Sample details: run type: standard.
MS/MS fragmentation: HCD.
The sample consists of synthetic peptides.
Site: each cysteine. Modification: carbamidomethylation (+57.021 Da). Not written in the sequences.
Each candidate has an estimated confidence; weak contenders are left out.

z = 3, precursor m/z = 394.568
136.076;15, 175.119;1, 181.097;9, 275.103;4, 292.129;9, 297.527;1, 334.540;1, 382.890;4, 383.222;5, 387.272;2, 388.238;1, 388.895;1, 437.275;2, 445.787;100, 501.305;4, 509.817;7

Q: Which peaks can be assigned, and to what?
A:
  175.12 y1
  387.27 y3
  445.79 y7^2
  297.53 y7^3
  509.82 y8^2
  292.13 b2
  437.28 y7-17^2
  501.31 y8-17^2
  275.10 b2-17
  388.90 prec-17^3
  136.08 immonium Y

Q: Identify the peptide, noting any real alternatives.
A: YQPRIHLVR (0.99)